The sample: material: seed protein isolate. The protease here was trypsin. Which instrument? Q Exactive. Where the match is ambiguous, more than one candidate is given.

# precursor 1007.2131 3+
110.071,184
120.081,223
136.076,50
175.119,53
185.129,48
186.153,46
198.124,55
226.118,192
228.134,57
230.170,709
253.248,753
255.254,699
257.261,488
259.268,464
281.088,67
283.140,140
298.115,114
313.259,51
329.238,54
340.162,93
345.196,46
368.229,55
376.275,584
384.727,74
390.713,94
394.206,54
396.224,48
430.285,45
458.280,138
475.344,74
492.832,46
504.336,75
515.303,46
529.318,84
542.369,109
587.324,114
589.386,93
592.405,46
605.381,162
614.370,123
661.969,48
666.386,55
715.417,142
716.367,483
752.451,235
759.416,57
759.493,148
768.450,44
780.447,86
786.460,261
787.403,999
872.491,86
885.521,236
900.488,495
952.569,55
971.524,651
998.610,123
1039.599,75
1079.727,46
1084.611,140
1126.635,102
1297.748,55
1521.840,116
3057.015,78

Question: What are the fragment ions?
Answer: 376.275 (y1) | 504.336 (y2) | 605.381 (y3) | 752.451 (y4) | 952.569 (y6) | 1039.599 (y7) | 1126.635 (y8) | 1521.840 (y12) | 345.196 (b1) | 458.280 (b2) | 587.324 (b3) | 716.367 (b4) | 787.403 (b5) | 900.488 (b6) | 971.524 (b7) | 1084.611 (b8) | 430.285 (a2) | 872.491 (a6) | 185.129 (int AI) | 198.124 (int PQ-CO) | 226.118 (int PQ) | 228.134 (int LN) | 283.140 (int PQG) | 396.224 (int PQGL) | 120.081 (Imm-F) | 230.170 (tag ion)

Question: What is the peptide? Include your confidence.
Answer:
- [TMT6plex]-DLEEAIALNNSVPQGLSSSIFTQK[TMT6plex], probability 99%

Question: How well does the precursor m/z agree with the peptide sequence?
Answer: Against the calculated m/z of 1007.2166, the error is -3.5 ppm.